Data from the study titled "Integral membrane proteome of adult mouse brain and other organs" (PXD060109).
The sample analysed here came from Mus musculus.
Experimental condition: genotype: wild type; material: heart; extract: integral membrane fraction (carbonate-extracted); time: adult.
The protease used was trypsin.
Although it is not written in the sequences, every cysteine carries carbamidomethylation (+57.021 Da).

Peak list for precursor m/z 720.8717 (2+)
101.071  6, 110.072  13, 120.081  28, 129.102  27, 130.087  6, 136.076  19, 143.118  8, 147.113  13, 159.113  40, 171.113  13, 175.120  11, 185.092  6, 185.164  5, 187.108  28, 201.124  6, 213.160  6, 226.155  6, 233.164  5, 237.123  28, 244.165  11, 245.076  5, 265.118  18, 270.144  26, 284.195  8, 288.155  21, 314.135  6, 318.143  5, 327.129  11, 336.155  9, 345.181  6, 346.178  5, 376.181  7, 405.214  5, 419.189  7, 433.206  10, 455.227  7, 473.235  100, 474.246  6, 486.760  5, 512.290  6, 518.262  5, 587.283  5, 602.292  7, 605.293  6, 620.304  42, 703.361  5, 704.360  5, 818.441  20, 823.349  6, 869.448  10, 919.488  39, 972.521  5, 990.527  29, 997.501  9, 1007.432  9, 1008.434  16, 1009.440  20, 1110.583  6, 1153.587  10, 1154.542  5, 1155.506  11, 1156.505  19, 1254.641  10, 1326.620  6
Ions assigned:
147.113	y1
376.181	y4
473.235	y5
620.304	y6
818.441	y8
919.488	y9
990.527	y10
1153.587	y11
1254.641	y12
187.108	b2
288.155	b3
129.102	y1-H2O
130.087	y1-NH3
455.227	y5-H2O
602.292	y6-H2O
972.521	y10-H2O
486.760	y10-H2O 2+
270.144	b3-H2O
433.206	b4-H2O
605.293	b6-H2O
704.360	b7-H2O
159.113	a2
201.124	int. VT
237.123	int. TY-CO
265.118	int. TY
318.143	int. TYA-H2O
327.129	int. PGGD
336.155	int. TYA
120.081	immonium F
136.076	immonium Y
First choice: SVTYATVVFPGGDK
Certainty: 99%
Formula: C66H101N15O21 | Calculated mass: 1439.7296 Da | Error: -0.6 ppm | Bonds covered: 9 of 13 | Protein: Trem-like transcript 1 protein (Treml1, Q8K558) | Species: Mus musculus | Precursor neutral mass: 1439.729 Da | Order not shown by the fragments: S1-V2, G11-D13